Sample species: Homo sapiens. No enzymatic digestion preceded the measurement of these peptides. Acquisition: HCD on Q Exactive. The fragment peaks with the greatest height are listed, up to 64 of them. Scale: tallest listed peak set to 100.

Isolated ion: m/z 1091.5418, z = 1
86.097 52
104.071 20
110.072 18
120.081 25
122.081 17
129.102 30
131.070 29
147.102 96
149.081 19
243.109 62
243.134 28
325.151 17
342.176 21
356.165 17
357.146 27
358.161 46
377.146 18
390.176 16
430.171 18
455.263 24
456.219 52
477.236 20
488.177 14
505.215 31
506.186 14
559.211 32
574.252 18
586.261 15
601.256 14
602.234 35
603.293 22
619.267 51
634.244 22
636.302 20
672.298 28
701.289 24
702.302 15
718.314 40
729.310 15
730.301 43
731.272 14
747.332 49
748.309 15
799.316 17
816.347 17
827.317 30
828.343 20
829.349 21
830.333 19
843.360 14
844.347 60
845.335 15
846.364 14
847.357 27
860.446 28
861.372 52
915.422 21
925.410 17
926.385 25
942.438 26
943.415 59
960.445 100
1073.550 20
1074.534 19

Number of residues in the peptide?
A total of 9 residues.

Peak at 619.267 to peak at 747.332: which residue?
The gap amounts to 128.065; the matching residue is glutamine (Q) at residue mass 128.059.

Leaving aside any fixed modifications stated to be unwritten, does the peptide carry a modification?
No, none.

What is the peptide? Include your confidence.
1) IEDFNQNVL (0.99)

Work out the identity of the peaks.
86.097 immonium L/I | 120.081 immonium F | 243.134 b2 | 342.176 internal QNV | 358.161 b3 | 377.146 internal DFN | 390.176 internal FNQ | 455.263 y4-H2O | 456.219 internal NQNV | 506.186 internal EDFN | 601.256 b5-H2O | 619.267 b5 | 729.310 b6-H2O | 730.301 b6-NH3 | 747.332 b6 | 843.360 b7-H2O | 844.347 b7-NH3 | 861.372 b7 | 942.438 b8-H2O | 943.415 b8-NH3 | 960.445 b8

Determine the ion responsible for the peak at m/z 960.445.
The annotation at m/z 960.445 is b8, which stands for the first 8 residues (IEDFNQNV), charge 1+.